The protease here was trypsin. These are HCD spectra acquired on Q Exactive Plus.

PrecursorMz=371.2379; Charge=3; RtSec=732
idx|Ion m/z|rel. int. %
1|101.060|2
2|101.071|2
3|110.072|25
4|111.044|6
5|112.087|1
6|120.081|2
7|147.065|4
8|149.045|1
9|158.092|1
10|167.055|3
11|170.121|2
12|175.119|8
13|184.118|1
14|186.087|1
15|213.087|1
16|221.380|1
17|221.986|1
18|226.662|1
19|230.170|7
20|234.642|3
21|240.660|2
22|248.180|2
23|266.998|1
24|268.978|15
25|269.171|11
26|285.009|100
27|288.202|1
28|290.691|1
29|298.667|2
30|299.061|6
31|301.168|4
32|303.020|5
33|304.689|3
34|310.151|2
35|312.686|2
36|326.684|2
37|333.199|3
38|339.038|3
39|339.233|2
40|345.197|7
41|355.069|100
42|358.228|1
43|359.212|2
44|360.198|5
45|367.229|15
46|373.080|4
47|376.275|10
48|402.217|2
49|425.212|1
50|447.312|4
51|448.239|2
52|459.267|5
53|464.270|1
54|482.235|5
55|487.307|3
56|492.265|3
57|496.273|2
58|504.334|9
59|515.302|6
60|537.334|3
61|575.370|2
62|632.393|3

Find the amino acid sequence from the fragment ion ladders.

Converting the precursor at m/z 371.2379 (3+) to neutral mass gives 1110.692 Da.

Take water plus a proton (19.018) as the start and read the y series from the C-terminus:
y1 376.275: +357.257 = K(+229.16)
y2 447.312: +71.037 = A
y3 504.334: +57.022 = G
y4 575.370: +71.036 = A
y5 632.393: +57.023 = G
Going from the last y ion to the whole peptide (MH+): 479.31 = a gap, perhaps H + L/I, after taking off the terminal +229.16

b ladder as read from the N-terminus, with a proton (1.007) as the base:
b1 367.229: +366.222 = H with the terminal +229.16
b3 537.334: +170.105 = a gap, perhaps A + V, or G + L/I

Given the precursor mass, the b ion at 367.229 and the y ion at 632.393 break bonds that are 113.08 apart: L/I

Matched to [TMT6plex]-HLGAGAK[TMT6plex], 1110.692 Da calc. The masses do not tell L from I, so that choice is not read from the ladders.

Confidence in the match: 0.99
Interpreted peaks: imm H at 110.072, b1 at 367.229, b3++ at 269.171, y1 at 376.275, y3 at 504.334, tag ion at 230.170, y2 at 447.312, y3-NH3 at 487.307, y5 at 632.393, b5++ at 333.199, b4++ at 304.689, b3 at 537.334, b2++ at 240.660, y4 at 575.370, a1 at 339.233, b1++ at 184.118, internal-GAG at 186.087